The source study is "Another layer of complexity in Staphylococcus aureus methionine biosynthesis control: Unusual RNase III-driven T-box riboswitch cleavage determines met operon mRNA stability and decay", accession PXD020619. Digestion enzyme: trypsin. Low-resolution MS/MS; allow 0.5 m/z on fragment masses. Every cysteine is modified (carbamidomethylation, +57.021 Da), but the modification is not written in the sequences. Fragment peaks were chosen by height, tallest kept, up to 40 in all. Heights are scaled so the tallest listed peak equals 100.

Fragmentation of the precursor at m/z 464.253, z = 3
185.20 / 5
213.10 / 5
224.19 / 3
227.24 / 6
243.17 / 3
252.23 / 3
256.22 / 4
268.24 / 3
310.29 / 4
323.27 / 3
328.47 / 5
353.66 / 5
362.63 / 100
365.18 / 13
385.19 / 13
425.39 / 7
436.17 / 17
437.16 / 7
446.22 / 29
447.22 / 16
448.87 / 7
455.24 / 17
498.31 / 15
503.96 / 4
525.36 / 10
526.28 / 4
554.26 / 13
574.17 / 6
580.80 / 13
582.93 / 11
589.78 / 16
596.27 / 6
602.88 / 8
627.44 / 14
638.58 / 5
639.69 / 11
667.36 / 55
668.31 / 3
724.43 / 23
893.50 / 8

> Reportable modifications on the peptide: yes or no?
Yes, the peptide bears a heavy SILAC label on R12.

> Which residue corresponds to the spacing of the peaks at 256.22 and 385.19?
Delta = 128.97; match: glutamate (E) (residue mass 129.04).

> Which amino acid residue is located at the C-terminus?
It is arginine (R).

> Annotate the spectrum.
256.22 -> y2 +AR[+10.0083]; 385.19 -> y3 +E; 498.31 -> y4 +L; 627.44 -> y5 +E; 724.43 -> y6 +P; 362.63 -> y6++; 525.36 -> y9++ +PDL; 589.78 -> y10++ +E; 213.10 -> b2 +VI; 554.26 -> b5 +EPD; 667.36 -> b6 +L; 893.50 -> b8 +PE; 503.96 -> b9++ +L; 353.66 -> y6-H2O++; 580.80 -> y10-H2O++; 668.31 -> b6 13C

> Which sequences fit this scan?
- VIEPDLPELEAR[+10.0083] [99%]

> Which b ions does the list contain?
b2, b5, b6, b8 and b9.

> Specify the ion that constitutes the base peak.
Peak m/z 362.63 -> y6++: the last 6 residues (PELEAR), charge 2+.

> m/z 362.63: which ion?
The peak at m/z 362.63 is assigned to y6++, which represents the last 6 residues (PELEAR), charge 2+.

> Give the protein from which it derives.
Thioredoxin homolog (NWMN_1637, A0A0H3K931), residues 32 to 43.